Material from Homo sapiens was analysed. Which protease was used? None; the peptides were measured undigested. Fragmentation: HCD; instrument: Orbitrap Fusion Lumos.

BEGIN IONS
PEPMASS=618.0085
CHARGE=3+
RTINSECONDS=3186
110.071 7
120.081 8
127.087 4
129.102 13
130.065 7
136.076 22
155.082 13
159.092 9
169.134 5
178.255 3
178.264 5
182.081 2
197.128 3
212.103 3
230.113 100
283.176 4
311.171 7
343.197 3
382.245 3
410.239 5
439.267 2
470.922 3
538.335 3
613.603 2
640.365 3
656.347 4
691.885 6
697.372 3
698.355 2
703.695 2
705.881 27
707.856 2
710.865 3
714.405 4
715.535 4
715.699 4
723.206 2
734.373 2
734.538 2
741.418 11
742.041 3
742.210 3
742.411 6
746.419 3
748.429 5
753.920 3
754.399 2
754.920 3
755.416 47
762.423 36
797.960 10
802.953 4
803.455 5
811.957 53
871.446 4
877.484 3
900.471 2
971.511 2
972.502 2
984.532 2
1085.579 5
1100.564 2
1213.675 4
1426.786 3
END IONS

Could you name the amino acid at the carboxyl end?
G = glycine.

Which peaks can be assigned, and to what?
{"230.113": "y3", "811.957": "b16²⁺", "755.416": "b15²⁺", "762.423": "y15-H2O²⁺", "705.881": "b14²⁺", "155.082": "internal-PG", "311.171": "b4", "169.134": "a2", "410.239": "b5", "803.455": "b16-H2O²⁺ 13C", "127.087": "internal-PG-CO", "283.176": "a4", "802.953": "b16-H2O²⁺", "382.245": "a5", "197.128": "b2", "746.419": "b15-H2O²⁺", "640.365": "b13²⁺", "538.335": "b6", "697.372": "b14-NH3²⁺", "343.197": "y4", "212.103": "y3-H2O", "900.471": "y9", "1100.564": "y11", "439.267": "internal-PGGVK", "971.511": "y10"}

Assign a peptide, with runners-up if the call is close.
VPGGVKTIEANGRMVIPGG (confidence 99%)

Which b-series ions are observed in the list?
b2, b4, b5, b6, b13, b14, b15 and b16.

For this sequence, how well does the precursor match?
Theory gives m/z 618.0085; the error is then 0.0 ppm.